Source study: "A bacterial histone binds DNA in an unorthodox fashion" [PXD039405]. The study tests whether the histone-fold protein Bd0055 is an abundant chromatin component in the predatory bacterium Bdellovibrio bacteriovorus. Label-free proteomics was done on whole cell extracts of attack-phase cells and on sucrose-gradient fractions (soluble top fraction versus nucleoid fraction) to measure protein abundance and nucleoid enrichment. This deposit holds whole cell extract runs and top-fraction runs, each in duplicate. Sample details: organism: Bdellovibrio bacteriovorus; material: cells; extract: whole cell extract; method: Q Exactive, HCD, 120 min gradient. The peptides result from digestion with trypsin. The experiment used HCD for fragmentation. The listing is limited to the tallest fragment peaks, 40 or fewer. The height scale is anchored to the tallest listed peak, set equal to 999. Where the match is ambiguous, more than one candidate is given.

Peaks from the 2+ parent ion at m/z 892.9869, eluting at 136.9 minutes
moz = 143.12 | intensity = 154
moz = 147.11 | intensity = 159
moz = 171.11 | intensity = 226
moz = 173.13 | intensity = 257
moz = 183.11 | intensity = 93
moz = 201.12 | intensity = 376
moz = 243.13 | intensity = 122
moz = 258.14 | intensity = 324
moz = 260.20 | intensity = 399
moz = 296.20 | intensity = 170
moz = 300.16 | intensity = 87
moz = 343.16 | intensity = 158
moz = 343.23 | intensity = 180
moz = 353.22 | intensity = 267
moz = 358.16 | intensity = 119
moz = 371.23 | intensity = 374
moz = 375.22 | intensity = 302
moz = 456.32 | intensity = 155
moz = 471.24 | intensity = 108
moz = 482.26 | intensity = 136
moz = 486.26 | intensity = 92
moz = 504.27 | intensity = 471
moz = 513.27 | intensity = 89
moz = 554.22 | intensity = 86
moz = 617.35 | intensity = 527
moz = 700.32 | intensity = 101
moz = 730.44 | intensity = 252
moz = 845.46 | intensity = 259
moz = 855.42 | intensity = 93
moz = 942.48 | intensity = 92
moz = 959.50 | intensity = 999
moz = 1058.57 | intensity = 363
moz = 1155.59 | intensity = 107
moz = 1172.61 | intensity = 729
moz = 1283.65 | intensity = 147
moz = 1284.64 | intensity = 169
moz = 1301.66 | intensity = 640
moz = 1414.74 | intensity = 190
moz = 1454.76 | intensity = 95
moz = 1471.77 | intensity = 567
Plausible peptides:
1) LSIGLENVNDIIEDLK (prob. 99%)
Calculated monoisotopic mass: 1783.9567 Da; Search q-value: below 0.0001; From protein: Cys/Met metabolism lyase (PLP-dependent) (Bd1386, Q6MN74); Neutral mass: 1783.959 Da
Fragment annotation: IG-CO internal (143.12), y1+ (147.11), IG internal (171.11), a2+ (173.13), b2-H2O+ (183.11), b2+ (201.12), LE internal (243.13), SIG internal (258.14), y2+ (260.20), b3-H2O+ (296.20), GLE internal (300.16), ENV internal (343.16), a4+ (343.23), b4-H2O+ (353.22), IED internal (358.16), b4+ (371.23), y3+ (375.22), DIIE internal (471.24), y4-H2O+ (486.26), y4+ (504.27), y5+ (617.35), y6+ (730.44), y7+ (845.46), y8-NH3+ (942.48), y8+ (959.50), y9+ (1058.57), y10-NH3+ (1155.59), y10+ (1172.61), y11-H2O+ (1283.65), y11-NH3+ (1284.64), y11+ (1301.66), y12+ (1414.74), y13+ (1471.77)